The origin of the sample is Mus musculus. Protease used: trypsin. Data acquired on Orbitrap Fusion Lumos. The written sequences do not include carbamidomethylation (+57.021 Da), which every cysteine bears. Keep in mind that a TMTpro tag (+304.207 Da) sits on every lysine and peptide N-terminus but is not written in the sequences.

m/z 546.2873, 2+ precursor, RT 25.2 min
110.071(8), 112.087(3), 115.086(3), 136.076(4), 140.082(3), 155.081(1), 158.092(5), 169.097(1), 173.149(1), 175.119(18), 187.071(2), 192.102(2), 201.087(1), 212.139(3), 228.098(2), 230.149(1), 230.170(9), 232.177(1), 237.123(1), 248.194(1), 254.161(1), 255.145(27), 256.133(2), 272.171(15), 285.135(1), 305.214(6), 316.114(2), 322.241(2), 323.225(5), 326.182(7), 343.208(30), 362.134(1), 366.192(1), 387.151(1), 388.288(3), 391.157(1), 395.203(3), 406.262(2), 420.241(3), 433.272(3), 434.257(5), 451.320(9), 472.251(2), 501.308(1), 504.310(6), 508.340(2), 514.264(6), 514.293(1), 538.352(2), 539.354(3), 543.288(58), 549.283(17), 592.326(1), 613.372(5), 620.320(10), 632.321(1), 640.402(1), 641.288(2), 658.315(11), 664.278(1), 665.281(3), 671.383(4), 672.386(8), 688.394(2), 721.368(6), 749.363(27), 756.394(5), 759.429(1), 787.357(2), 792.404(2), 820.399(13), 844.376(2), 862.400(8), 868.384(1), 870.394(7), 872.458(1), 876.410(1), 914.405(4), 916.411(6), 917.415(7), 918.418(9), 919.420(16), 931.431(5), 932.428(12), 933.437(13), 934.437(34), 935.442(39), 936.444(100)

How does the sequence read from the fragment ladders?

Since the precursor at m/z 546.2873 has charge 2+, its neutral mass is 1090.560 Da.

y ladder (C-terminus first), start = water + proton (19.018):
y1 175.119: +156.101 = R
y2 272.171: +97.052 = P
y3 343.208: +71.037 = A
y4 472.251: +129.043 = E
y5 543.288: +71.037 = A
y6 658.315: +115.027 = D
MH+ exceeds the last y ion by 433.25, corresponding to E with the terminal +304.21

b ions in order from the N-terminus, measured from a proton (1.007):
b1 434.257: +433.250 = E with the terminal +304.21
b2 549.283: +115.026 = D
b3 620.320: +71.037 = A
b4 749.363: +129.043 = E
b5 820.399: +71.036 = A
What is left from the last b ion to MH+ less water: 253.16 = a mass that would fit P + R

The matched sequence, EDAEAPR, has a theoretical mass of 1090.558 Da.

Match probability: 0.99
Labelled peaks:
* 175.119 = y1
* 272.171 = y2
* 343.208 = y3
* 472.251 = y4
* 543.288 = y5
* 658.315 = y6
* 434.257 = b1
* 549.283 = b2
* 620.320 = b3
* 749.363 = b4
* 820.399 = b5
* 158.092 = y1-NH3
* 254.161 = y2-H2O
* 255.145 = y2-NH3
* 326.182 = y3-NH3
* 641.288 = y6-NH3
* 406.262 = a1
* 592.326 = a3
* 721.368 = a4
* 792.404 = a5
* 316.114 = DAE internal
* 387.151 = DAEA internal
* 112.087 = imm. R-NH3
* 305.214 = cleaved tag